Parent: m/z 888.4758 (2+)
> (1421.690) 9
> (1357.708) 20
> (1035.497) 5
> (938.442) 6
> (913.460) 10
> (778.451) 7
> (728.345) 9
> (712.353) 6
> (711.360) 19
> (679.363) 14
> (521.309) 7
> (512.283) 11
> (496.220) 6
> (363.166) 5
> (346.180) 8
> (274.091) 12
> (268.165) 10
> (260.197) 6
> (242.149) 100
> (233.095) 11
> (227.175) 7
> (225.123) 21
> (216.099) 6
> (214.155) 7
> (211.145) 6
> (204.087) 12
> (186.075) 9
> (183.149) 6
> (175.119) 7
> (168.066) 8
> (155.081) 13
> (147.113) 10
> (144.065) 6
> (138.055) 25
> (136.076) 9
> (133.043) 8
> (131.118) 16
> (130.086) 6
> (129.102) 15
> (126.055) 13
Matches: {"IQIPGIM(+15.99)NDEKFNLK": "85%"}
Modified residues: oxidation on M7
Theoretical neutral mass: 1774.9288 Da
Share of listed intensity explained: 49%
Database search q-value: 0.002
Source protein: Hepatitis A virus cellular receptor 2 (HAVCR2, Q8TDQ0)
Taxon: Homo sapiens
Measured neutral mass: 1774.937 Da
Residues the ladder does not order: I1-Q2, P4-D9, E10-K11, F12-N13
Fragment matches: 147.113 -> y1, 260.197 -> y2, 521.309 -> y4, 778.451 -> y6, 711.360 -> y12++, 242.149 -> b2, 129.102 -> y1-H2O, 130.086 -> y1-NH3, 1357.708 -> y12-CH4SO, 679.363 -> y12-CH4SO++, 225.123 -> b2-NH3, 214.155 -> a2, 268.165 -> int IPG

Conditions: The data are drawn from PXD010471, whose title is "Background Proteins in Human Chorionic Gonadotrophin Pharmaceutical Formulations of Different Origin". Species: Homo sapiens. Proteins were subjected to digestion with trypsin. The fragmentation method was HCD, and the measurements were made on Q Exactive.